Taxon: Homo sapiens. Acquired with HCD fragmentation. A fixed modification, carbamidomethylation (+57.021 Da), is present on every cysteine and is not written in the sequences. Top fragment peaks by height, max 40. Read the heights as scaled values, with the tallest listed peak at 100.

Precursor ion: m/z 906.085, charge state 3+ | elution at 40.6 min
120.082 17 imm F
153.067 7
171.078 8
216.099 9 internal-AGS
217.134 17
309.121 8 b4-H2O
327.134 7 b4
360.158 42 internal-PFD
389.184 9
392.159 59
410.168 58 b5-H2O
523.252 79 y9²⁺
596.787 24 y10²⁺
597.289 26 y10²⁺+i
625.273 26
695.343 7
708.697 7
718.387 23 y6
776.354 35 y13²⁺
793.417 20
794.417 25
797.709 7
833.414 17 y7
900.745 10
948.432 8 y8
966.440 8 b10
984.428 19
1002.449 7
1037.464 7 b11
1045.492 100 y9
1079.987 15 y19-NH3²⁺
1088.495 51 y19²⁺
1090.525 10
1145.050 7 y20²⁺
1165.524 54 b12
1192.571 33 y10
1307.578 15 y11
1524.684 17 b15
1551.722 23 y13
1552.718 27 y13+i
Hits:
#1 [-17.0265]-QAGSTISNSHAQPFDFPDDNQNSKK (prob. 99%)
Modified residues: cyclisation to pyroglutamate on the N-terminus
Chemical formula: C115H170N34O43
Calculated monoisotopic mass: 2715.2161 Da
Cleavages seen: 12 of 24
Protein match: Gap junction alpha-1 protein (GJA1, P17302)
Organism: Homo sapiens
Measured neutral mass: 2715.233 Da
Stretches of unproven order: Q1-S4, S7-H10, P13-F14, N20-K25